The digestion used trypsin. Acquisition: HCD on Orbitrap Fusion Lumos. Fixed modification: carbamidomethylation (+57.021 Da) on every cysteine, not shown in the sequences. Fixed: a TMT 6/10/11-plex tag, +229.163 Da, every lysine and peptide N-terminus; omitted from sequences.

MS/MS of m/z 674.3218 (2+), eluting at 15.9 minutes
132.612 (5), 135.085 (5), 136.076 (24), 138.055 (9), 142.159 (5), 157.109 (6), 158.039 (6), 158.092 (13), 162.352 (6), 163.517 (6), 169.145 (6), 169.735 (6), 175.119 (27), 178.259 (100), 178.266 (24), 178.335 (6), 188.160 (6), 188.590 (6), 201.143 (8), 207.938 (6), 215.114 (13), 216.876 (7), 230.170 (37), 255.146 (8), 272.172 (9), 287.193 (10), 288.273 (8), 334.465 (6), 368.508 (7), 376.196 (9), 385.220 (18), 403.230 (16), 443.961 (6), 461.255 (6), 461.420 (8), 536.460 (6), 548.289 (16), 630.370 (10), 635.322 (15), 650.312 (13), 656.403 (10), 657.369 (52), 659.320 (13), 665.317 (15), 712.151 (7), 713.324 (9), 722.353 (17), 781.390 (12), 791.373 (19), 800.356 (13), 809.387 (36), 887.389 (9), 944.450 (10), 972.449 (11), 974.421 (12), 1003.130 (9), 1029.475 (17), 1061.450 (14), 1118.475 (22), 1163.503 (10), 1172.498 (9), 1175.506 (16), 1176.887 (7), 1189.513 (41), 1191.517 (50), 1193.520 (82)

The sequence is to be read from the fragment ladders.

The 2+ precursor at m/z 674.3218 corresponds to a neutral mass of 1346.629 Da.

y series, reading in from the C-terminus, initial value water plus a proton (19.018):
y1 175.119: +156.101 = R
y 376.196: +201.077 = perhaps N + S (order unknown)
y 713.324: +337.128 = a gap, not read here
y 800.356: +87.032 = S
y 887.389: +87.033 = S
y 974.421: +87.032 = S
y 1061.450: +87.029 = S
The gap from the last y ion to the whole peptide (MH+) is 286.19, which corresponds to G with the terminal +229.16

The b-ion series, read from the N-terminus, with a start of 1.007 (one proton):
b1 287.193: +286.186 = G with the terminal +229.16
b3 461.255: +174.062 = maybe S + S
b4 548.289: +87.034 = S
b5 635.322: +87.033 = S
b6 722.353: +87.031 = S
b7 809.387: +87.034 = S
b8 972.449: +163.062 = Y
b9 1029.475: +57.026 = G
From the final b ion to the full peptide (MH+, water subtracted): 300.15 = a gap, not read here

Given the precursor mass, the b ion at 1029.475 and the y ion at 175.119 break bonds that are 144.05 apart: perhaps G + S (order unknown)

From these steps alone: GSSSSSSYG{144.05}R.

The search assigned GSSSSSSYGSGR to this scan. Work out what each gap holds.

SG weighs 144.053, for the gap of 144.05.
Total: 1346.627 Da calculated, 1346.629 Da from the precursor.

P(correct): 0.99
Annotation: immonium Y = 136.076; y1-H2O = 157.109; y1-NH3 = 158.092; y1 = 175.119; y2-NH3 = 215.114; tag ion = 230.170; b1 = 287.193; y4 = 376.196; b3 = 461.255; b4 = 548.289; b5 = 635.322; prec-H2O++ = 665.317; y7 = 713.324; b6 = 722.353; a7 = 781.390; b7-H2O = 791.373; y8 = 800.356; b7 = 809.387; y9 = 887.389; a8 = 944.450; b8 = 972.449; y10 = 974.421; b9 = 1029.475; y11 = 1061.450